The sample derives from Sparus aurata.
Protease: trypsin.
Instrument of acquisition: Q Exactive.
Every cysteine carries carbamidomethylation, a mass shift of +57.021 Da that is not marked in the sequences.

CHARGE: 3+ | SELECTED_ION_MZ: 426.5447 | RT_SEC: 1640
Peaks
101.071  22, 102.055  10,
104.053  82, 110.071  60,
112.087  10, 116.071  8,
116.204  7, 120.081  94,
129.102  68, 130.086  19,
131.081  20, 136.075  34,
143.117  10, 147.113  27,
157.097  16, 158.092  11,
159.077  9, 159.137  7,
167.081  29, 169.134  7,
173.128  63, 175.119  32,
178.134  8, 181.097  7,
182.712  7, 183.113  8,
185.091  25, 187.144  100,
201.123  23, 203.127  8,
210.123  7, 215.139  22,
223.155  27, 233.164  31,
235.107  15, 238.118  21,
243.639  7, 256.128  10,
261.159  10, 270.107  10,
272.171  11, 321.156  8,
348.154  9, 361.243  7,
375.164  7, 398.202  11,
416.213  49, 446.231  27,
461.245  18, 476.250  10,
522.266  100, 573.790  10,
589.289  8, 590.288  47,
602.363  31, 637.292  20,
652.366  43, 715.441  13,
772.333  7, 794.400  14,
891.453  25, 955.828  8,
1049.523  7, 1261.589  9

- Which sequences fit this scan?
  MPSAPSYKPGDK (confidence 99%)

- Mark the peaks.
  104.053 (imm M) | 129.102 (y1-18) | 130.086 (y1-17) | 136.075 (imm Y) | 147.113 (y1) | 238.118 (internal-PSA-18) | 256.128 (internal-PSA) | 270.107 (internal-PGD) | 348.154 (internal-PSY) | 398.202 (y4-18) | 416.213 (y4) | 446.231 (y8^2+) | 476.250 (internal-PSYK) | 573.790 (y11^2+) | 794.400 (y7) | 891.453 (y8) | 1049.523 (y10)

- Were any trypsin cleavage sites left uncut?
  None were missed.

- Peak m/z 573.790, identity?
  The signal at m/z 573.790 is annotated y11^2+: the last 11 residues (PSAPSYKPGDK), charge 2+.